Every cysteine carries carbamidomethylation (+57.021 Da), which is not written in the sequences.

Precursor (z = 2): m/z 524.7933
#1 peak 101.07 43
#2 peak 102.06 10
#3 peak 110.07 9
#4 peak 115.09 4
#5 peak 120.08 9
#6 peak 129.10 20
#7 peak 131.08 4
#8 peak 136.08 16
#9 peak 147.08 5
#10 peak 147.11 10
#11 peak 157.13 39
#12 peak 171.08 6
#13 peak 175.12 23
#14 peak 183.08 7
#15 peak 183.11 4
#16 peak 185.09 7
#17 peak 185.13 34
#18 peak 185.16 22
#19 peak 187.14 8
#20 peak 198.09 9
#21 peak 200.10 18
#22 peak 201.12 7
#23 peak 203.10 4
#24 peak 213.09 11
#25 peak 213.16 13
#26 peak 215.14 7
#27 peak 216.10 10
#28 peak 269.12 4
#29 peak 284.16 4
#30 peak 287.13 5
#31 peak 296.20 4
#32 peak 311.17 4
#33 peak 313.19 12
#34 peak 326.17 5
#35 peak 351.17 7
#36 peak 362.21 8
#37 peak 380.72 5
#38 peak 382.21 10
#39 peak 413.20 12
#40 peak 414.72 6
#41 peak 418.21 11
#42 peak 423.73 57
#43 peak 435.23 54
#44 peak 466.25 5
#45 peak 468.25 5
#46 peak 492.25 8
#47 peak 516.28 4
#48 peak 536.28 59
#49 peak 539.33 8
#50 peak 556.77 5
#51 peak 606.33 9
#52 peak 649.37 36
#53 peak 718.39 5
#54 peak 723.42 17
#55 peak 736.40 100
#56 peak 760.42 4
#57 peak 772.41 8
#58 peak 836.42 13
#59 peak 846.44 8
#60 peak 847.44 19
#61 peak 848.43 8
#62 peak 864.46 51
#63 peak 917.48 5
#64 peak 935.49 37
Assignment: IAQSITPYR (99%)
Modified residues: none
Formula: C47H77N13O14
Error: +0.7 ppm
Matched intensity: 71%
Cleavages seen: 7 of 8
Protein match: Outer membrane protein assembly factor BamE (bamE, A0AAW9D493)
Protein positions: 17-25
Organism: Burkholderia thailandensis
Stretches of unproven order: P7-Y8
Peak identities:
| m/z | ion |
|---|---|
| 101.07 | immonium Q |
| 136.08 | immonium Y |
| 157.13 | a2 |
| 175.12 | y1 |
| 183.11 | internal-SI-H2O |
| 185.13 | b2 |
| 187.14 | internal-IT-CO |
| 198.09 | internal-QS-H2O |
| 200.10 | internal-AQ |
| 201.12 | internal-SI |
| 215.14 | internal-IT |
| 216.10 | internal-QS |
| 269.12 | internal-AQS-H2O |
| 287.13 | internal-AQS |
| 313.19 | b3 |
| 382.21 | b4-H2O |
| 418.21 | y3-NH3 |
| 423.73 | y7-H2O 2+ |
| 435.23 | y3 |
| 468.25 | y8 2+ |
| 516.28 | parent-NH3 2+ |
| 536.28 | y4 |
| 649.37 | y5 |
| 718.39 | y6-H2O |
| 736.40 | y6 |
| 847.44 | y7-NH3 |
| 864.46 | y7 |
| 917.48 | y8-H2O |
| 935.49 | y8 |

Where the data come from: The study covers Homo sapiens and Burkholderia thailandensis. Sample conditions: extract: total lysate (input); fraction: gel band 10. Proteolysis: trypsin. The mass spectrometer was Q Exactive.